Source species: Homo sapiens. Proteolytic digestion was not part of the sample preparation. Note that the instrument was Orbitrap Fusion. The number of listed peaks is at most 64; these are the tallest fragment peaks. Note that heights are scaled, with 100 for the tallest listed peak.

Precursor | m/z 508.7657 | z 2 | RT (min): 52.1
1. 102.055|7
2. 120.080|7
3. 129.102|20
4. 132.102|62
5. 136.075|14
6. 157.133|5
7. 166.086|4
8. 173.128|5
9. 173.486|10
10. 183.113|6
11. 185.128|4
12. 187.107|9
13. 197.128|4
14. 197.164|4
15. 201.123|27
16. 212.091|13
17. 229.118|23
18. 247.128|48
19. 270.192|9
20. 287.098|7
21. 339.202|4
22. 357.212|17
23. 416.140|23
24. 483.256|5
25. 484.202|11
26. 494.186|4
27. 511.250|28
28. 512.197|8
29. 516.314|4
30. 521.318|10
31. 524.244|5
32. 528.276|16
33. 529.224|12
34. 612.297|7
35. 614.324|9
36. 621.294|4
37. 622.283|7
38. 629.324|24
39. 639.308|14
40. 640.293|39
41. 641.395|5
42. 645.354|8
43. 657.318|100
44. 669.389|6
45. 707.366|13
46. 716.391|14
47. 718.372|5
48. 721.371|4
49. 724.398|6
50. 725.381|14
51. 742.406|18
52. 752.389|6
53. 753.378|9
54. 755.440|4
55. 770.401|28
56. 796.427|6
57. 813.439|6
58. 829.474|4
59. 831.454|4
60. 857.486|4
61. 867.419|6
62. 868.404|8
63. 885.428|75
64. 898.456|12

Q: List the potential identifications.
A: KLDGNELDL (99%)

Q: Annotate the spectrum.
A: 102.06 (imm(E)), 132.10 (y(1)), 229.12 (y(2)-18), 247.13 (y(2)), 287.10 (DGN internal), 339.20 (b(3)-18), 357.21 (b(3)), 416.14 (DGNE internal), 511.25 (b(5)-17), 528.28 (b(5)), 629.32 (a(6)), 639.31 (b(6)-18), 640.29 (b(6)-17), 657.32 (b(6)), 742.41 (a(7)), 752.39 (b(7)-18), 753.38 (b(7)-17), 770.40 (b(7)), 867.42 (b(8)-18), 868.40 (b(8)-17), 885.43 (b(8))

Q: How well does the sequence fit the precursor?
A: Theory gives m/z 508.7666; the error is then -1.7 ppm.

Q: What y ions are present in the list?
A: y1 and y2.